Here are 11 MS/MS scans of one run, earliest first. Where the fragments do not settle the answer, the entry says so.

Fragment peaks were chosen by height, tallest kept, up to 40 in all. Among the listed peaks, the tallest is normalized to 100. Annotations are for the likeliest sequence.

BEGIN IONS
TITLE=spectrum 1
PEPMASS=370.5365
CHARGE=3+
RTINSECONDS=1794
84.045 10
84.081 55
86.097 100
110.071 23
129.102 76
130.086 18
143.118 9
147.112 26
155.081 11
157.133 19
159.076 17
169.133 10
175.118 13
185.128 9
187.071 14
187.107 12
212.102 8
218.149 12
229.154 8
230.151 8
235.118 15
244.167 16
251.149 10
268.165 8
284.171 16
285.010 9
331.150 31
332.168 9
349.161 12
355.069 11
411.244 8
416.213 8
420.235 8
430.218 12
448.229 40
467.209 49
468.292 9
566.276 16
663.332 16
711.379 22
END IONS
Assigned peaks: 147.11 y1 +K | 284.17 y2 +H | 468.29 y4 +AI | 711.38 y6 +N(+0.98)Q | 129.10 y1-H2O | 130.09 y1-NH3 | 187.11 a2 | 84.05 Q-NH3 immonium | 84.08 K-NH3 immonium | 86.10 L/I immonium | 110.07 H immonium
ID: VDALN(+0.98)QAIHK
Conf.: low
Next best: VDALNQ(+0.98)AIHK - very low

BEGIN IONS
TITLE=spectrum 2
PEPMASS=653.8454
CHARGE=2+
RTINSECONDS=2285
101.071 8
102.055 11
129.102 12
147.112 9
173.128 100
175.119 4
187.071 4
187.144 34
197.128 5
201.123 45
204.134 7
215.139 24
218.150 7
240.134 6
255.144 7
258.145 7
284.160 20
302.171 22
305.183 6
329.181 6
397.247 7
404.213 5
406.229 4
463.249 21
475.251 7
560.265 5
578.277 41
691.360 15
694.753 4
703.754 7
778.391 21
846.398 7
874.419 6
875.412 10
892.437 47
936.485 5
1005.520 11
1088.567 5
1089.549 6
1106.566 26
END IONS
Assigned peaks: 147.11 y1 +K | 204.13 y2 +G | 305.18 y3 +T | 406.23 y4 +T | 463.25 y5 +G | 578.28 y6 +N(+0.98) | 691.36 y7 +L | 778.39 y8 +S | 892.44 y9 +N | 1005.52 y10 +L | 1106.57 y11 +T | 201.12 b2 +TV | 302.17 b3 +T | 129.10 y1-H2O | 560.27 y6-H2O | 874.42 y9-H2O | 875.41 y9-NH3 | 1088.57 y11-H2O | 1089.55 y11-NH3 | 284.16 b3-H2O | 397.25 b4-H2O | 173.13 a2 | 187.14 internal TL-CO | 197.13 internal TL-H2O | 215.14 internal TL | 329.18 internal TLN
ID: TVTLNSLN(+0.98)GTTGK
Conf.: high
Mods: deamidation on N8
Formula: C54H95N15O22
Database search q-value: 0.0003

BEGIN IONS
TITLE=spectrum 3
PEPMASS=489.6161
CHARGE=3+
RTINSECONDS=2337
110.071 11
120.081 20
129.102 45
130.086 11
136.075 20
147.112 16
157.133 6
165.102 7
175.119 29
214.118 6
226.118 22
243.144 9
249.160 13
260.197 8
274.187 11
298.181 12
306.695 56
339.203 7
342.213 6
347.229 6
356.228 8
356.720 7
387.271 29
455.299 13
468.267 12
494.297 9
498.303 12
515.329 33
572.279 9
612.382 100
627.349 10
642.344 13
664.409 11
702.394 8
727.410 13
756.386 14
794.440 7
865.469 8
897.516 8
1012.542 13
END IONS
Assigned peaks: 175.12 y1 +R | 274.19 y2 +V | 387.27 y3 +I | 515.33 y4 +Q | 612.38 y5 +P | 306.70 y5++ | 727.41 y6 +D | 897.52 y8 +GI | 1012.54 y9 +N(+0.98) | 214.12 b2 +VN | 342.21 b3 +K | 455.30 b4 +I | 627.35 b6 +N(+0.98)G | 498.30 y4-NH3 | 298.18 y5-NH3++ | 226.12 internal PQ | 243.14 internal NK | 339.20 internal PQI | 356.23 internal NKI
ID: VNKIN(+0.98)GIDPQIVR
Conf.: high
Mods: deamidation on N5
Formula: C64H111N19O20
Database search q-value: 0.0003

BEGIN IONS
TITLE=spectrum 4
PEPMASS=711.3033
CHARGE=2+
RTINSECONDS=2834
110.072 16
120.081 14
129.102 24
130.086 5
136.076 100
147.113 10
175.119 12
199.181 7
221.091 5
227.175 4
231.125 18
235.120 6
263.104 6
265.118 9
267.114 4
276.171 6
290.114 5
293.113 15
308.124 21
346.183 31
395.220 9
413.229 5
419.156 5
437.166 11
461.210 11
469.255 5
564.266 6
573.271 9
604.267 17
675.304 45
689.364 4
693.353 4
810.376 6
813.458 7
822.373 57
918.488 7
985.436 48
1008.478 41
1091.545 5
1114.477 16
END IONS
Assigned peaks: 175.12 y1 +R | 346.18 y3 +GN | 461.21 y4 +D | 604.27 y5 +E(+14.02) | 675.30 y6 +A | 822.37 y7 +F | 985.44 y8 +Y | 1114.48 y9 +E | 308.12 b3 +SGY | 437.17 b4 +E | 290.11 b3-H2O | 419.16 b4-H2O | 221.09 internal GY | 265.12 internal YE-CO | 293.11 internal YE | 120.08 F immonium | 136.08 Y immonium
ID: SGYEYFAE(+14.02)DGNR
Conf.: fairly high
Mods: methylation on E8
Formula: C62H84N16O23
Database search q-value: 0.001

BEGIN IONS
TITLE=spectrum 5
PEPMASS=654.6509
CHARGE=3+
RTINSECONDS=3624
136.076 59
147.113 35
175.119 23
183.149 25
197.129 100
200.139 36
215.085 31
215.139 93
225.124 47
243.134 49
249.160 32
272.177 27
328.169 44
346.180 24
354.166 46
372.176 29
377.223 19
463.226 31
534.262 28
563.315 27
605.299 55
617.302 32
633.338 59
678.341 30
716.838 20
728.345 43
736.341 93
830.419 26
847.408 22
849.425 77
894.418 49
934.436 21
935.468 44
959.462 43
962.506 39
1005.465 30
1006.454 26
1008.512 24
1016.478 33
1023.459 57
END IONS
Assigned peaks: 147.11 y1 +K | 377.22 y3 +MV | 633.34 y6 +GAQ | 894.42 y8 +NM(+15.99) | 1023.46 y9 +E | 617.30 y11++ +PL | 243.13 b2 +EI | 372.18 b3 +E | 728.35 b6 +LEN | 830.42 y8-CH4SO | 959.46 y9-CH4SO | 225.12 b2-H2O | 354.17 b3-H2O | 215.14 a2
ID: EIELENPLENM(+15.99)GAQMVK as its M+1 isotope
Conf.: high
Mods: oxidation on M11
Formula: C82H137N21O30S2
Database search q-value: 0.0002

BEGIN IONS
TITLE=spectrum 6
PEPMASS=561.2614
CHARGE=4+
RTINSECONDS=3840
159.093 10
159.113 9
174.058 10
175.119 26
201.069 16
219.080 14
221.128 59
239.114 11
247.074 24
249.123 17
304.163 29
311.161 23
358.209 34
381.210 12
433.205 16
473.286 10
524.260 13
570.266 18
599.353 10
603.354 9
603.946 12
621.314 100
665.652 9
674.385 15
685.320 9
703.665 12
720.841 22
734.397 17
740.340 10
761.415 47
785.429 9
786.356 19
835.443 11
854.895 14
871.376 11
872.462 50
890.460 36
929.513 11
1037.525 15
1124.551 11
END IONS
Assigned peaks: 175.12 y1 +R | 304.16 y2 +E | 433.21 y3 +E | 674.39 y5 +LK | 761.42 y6 +S | 381.21 y6++ | 890.46 y7 +E | 1037.53 y8 +F | 1124.55 y9 +S | 685.32 y11++ +MN | 720.84 y12++ +A | 786.36 y13++ +M | 854.90 y14++ +H | 570.27 y14+++ | 603.95 y15+++ +T | 703.67 y18+++ +DAL | 247.07 b2 +MD | 871.38 b8 | 872.46 y7-H2O | 219.08 a2 | 239.11 internal TH
ID: MDALTHMAMNSFESLKEER as its M+2 isotope
Conf.: high
Mods: none
Formula: C93H150N26O32S3
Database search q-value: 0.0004

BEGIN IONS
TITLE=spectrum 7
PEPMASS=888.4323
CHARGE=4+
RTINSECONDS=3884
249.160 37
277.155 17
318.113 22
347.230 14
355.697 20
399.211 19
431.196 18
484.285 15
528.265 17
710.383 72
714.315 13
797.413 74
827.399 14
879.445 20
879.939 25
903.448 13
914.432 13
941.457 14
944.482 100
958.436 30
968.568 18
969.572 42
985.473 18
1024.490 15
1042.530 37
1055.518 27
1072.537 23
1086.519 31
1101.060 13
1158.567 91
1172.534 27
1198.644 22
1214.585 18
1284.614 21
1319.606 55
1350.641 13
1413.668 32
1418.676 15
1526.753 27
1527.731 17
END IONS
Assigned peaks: no assignments
ID: no confident match

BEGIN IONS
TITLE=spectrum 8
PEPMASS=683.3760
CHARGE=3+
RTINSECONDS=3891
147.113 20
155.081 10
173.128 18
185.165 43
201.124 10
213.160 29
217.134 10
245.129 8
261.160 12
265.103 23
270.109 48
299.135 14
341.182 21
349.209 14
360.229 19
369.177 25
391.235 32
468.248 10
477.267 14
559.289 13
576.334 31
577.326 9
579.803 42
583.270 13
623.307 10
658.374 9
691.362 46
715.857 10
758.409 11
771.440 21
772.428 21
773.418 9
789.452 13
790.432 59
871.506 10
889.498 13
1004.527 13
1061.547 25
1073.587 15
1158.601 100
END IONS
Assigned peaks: 147.11 y1 +K | 349.21 y3 +TT | 477.27 y4 +Q | 576.33 y5 +V | 691.36 y6 +D | 790.43 y7 +V | 889.50 y8 +V | 1004.53 y9 +D | 1061.55 y10 +G | 1158.60 y11 +P | 579.80 y11++ | 213.16 b2 +VI | 360.23 b3 +F | 789.45 b7 | 771.44 b7-H2O | 772.43 b7-NH3 | 185.17 a2 | 155.08 internal PG | 173.13 internal TV-CO | 201.12 internal TV | 261.16 internal IF | 270.11 internal PGD | 369.18 internal VPGD | 468.25 internal PGDVV | 583.27 internal PGDVVD
ID: VIFLTNTVPGDVVDVQTTK as its M+2 isotope
Conf.: high
Mods: none
Formula: C92H152N22O30
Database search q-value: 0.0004

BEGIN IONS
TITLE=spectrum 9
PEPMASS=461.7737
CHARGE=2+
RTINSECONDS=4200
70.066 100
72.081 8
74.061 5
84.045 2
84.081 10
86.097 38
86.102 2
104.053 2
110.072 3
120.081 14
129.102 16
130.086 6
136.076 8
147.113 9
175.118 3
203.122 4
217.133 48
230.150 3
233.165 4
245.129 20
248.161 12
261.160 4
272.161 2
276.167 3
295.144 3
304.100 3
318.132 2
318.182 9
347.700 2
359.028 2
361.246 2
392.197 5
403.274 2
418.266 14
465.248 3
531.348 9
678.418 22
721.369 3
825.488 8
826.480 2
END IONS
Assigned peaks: 147.11 y1 +K | 248.16 y2 +T | 361.25 y3 +L | 418.27 y4 +G | 531.35 y5 +I | 678.42 y6 +F | 825.49 y7 +F | 245.13 b2 +PF | 392.20 b3 +F | 129.10 y1-H2O | 130.09 y1-NH3 | 230.15 y2-H2O | 217.13 a2 | 233.17 internal FI-CO | 261.16 internal FI | 272.16 internal GLT | 295.14 internal FF | 318.18 internal FIG | 465.25 internal FFIG | 70.07 P immonium | 74.06 T immonium | 84.08 K-NH3 immonium | 86.10 L/I immonium | 120.08 F immonium
ID: PFFIGLTK
Conf.: high
Mods: none
Formula: C47H71N9O10
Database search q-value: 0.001

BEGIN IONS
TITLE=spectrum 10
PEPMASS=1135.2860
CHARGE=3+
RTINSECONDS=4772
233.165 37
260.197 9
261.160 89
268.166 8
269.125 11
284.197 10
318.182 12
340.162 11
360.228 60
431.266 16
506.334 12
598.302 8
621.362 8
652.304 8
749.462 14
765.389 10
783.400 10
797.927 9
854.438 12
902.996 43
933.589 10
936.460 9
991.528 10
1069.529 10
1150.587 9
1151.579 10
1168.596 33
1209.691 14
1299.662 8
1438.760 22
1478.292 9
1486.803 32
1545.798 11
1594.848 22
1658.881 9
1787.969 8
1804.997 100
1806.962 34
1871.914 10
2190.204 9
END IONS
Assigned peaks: 260.20 y2 +IK | 506.33 y4 +FV | 621.36 y5 +D | 749.46 y6 +K | 1209.69 y10 | 1438.76 y12 +ND | 1594.85 y14 +GV | 797.93 y14++ | 1805.00 y16 +PI | 903.00 y16++ | 1486.80 y29++ | 261.16 b2 +LF | 360.23 b3 +V | 431.27 b4 +A | 1787.97 y16-NH3 | 1478.29 y29-NH3++ | 233.17 a2 | 268.17 internal VAP | 269.13 internal PGN | 318.18 internal FVA | 340.16 internal APGN
ID: LFVAPGNAGTATIATNVPIGVNDFEAIKDFVIK as its M+1 isotope
Conf.: fairly high
Mods: none
Formula: C157H248N38O46
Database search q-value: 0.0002

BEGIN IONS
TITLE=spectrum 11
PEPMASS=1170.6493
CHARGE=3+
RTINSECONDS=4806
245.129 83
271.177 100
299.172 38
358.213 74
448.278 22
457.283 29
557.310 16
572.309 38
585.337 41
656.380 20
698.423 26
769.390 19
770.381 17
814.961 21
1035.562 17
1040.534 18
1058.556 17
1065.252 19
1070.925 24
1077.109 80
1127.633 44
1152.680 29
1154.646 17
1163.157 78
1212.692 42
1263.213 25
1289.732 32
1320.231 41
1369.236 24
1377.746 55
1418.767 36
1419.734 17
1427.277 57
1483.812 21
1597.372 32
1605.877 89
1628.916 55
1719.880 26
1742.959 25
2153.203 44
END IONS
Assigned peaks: 448.28 y4 | 585.34 y5 +H | 698.42 y6 +I | 1152.68 y11 | 1289.73 y12 +H | 1418.77 y13 +E | 1628.92 y15 +PI | 814.96 y15++ | 1742.96 y16 +N | 2153.20 y20 | 1077.11 y20++ | 1127.63 y21++ +T | 1163.16 y22++ +A | 1212.69 y23++ +V | 1263.21 y24++ +T | 1320.23 y25++ +N | 1377.75 y26++ +D | 1427.28 y27++ +V | 1483.81 y28++ +I | 1605.88 y30++ +PF | 299.17 b4 | 656.38 b7 +PFI | 1154.65 y22-NH3++ | 1369.24 y26-NH3++ | 1597.37 y30-NH3++ | 271.18 a4 | 245.13 internal PF | 358.21 internal PFI | 457.28 internal VPFI | 572.31 internal PFIVD
ID: AAGVPFIVDNTVATPSLLNPIEHGANLVIHSLTK as its M+1 isotope
Conf.: high
Mods: none
Formula: C159H258N42O47
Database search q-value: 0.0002

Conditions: Material from Maribacter sp. MAR_2009_72 was analysed. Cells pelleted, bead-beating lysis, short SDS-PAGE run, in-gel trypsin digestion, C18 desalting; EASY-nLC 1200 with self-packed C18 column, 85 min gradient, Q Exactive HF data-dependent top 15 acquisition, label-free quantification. Sample conditions: strain: MAR_2009_72 (DSM 29384); material: cells; medium: HaHa_100V with 0.3 g/L casamino acids; treatment: galactose; dose: 2 g/L; time: harvest at OD600 0.25. Protease for the digest: trypsin. Acquired on Q Exactive HF with HCD.